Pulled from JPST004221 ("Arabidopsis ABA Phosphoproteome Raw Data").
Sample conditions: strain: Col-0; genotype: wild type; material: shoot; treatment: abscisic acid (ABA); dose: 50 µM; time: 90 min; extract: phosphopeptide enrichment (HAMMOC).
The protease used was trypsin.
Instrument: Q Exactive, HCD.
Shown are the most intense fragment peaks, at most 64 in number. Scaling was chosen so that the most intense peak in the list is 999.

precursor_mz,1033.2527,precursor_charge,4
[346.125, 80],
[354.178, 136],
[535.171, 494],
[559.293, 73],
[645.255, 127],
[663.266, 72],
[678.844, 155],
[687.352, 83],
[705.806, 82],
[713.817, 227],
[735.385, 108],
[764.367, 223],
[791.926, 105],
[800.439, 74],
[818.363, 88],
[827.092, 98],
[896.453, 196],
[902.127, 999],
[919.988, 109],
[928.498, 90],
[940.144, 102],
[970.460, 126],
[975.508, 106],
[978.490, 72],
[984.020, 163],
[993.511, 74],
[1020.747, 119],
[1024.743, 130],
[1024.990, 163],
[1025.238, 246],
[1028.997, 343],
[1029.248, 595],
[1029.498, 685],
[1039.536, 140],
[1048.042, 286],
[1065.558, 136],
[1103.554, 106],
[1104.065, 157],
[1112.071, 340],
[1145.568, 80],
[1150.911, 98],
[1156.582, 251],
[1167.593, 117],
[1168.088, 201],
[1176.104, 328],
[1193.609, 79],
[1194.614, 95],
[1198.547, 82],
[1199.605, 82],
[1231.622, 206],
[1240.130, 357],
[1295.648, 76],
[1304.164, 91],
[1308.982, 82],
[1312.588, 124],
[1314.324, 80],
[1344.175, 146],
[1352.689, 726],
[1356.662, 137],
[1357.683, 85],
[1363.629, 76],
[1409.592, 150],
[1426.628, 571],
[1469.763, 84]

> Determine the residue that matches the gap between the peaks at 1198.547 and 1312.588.
Measured gap 114.041 versus residue mass 114.043: a match to asparagine (N).

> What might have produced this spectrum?
- [+42.0106]-M[+15.9949]EDTKPPLGGNNNPQQQQQQQQLLYQHQLQQQQR (99%)

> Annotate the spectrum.
- 559.293: y4
- 687.352: y5
- 800.439: y6
- 928.498: y7
- 1065.558: y8
- 1193.609: y9
- 678.844: y10++
- 1469.763: y11
- 735.385: y11++
- 791.926: y12++
- 919.988: y14++
- 984.020: y15++
- 1048.042: y16++
- 1112.071: y17++
- 1176.104: y18++
- 1240.130: y19++
- 827.092: y19+++
- 1304.164: y20++
- 1352.689: y21++
- 902.127: y21+++
- 940.144: y22+++
- 1156.582: y29+++
- 1314.324: y33+++
- 535.171: b4
- 663.266: b5
- 970.460: b8
- 1198.547: b11
- 1312.588: b12
- 1426.628: b13
- 713.817: b13++
- 975.508: y15-NH3++
- 1039.536: y16-NH3++
- 1103.554: y17-NH3++
- 1167.593: y18-NH3++
- 1231.622: y19-NH3++
- 1295.648: y20-NH3++
- 1344.175: y21-NH3++
- 645.255: b5-H2O
- 1409.592: b13-NH3
- 1028.997: parent-NH3++++
- 346.125: int. EDT
- 354.178: int. PQQ
- 1029.248: parent-NH3++++ 13C
- 1029.498: parent-NH3++++ 13C2
- 1104.065: y17-NH3++ 13C
- 1168.088: y18-NH3++ 13C
- 1194.614: y9 13C

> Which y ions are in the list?
y4, y5, y6, y7, y8, y9, y10, y11, y12, y14, y15, y16, y17, y18, y19, y20, y21, y22, y29 and y33.

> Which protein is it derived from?
Glutamine-rich protein (At5g17510, Q9LF51), residues 1 to 34 (not unique: other genes encoding it, 1).